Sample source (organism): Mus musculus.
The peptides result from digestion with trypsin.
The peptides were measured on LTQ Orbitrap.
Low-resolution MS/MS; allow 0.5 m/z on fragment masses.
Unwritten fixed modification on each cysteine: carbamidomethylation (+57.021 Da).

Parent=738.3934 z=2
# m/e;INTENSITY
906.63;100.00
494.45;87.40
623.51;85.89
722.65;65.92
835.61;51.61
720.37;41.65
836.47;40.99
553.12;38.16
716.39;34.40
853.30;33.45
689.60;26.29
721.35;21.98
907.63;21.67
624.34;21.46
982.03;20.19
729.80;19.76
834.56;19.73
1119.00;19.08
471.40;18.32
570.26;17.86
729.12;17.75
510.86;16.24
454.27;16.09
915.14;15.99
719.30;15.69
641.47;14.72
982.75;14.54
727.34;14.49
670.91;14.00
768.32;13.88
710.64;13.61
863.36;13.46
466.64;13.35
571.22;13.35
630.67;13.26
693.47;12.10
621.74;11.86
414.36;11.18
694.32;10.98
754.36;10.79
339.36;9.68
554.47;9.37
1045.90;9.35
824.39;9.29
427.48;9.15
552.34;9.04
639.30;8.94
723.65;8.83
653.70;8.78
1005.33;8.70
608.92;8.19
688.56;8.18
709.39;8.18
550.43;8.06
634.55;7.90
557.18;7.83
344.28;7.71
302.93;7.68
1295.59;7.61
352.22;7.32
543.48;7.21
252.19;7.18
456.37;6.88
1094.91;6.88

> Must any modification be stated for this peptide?
Yes, record a heavy SILAC label on R14.

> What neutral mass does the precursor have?
1474.772 Da, from (m/z − 1.00728) × 2.

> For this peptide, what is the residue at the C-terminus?
Arginine [R].

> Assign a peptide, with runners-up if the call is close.
VGAENVAIVEPSER(+6.02) - 0.99

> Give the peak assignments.
| m/z | ion |
|---|---|
| 339.36 | b4-H2O |
| 454.27 | b5-NH3 |
| 471.40 | b5 |
| 494.45 | y4 |
| 552.34 | b6-H2O |
| 570.26 | b6 |
| 623.51 | y5 |
| 624.34 | y5+i |
| 641.47 | b7 |
| 722.65 | y6 |
| 723.65 | y6+i |
| 729.80 | precursor-H2O(2+) |
| 754.36 | b8 |
| 835.61 | y7 |
| 906.63 | y8 |
| 907.63 | y8+i |
| 982.75 | b10 |
| 1295.59 | b13 |

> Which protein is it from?
Sulfide:quinone oxidoreductase, mitochondrial (Sqor, Q9R112), residues 66 to 79.

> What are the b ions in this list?
b5, b6, b7, b8, b10 and b13.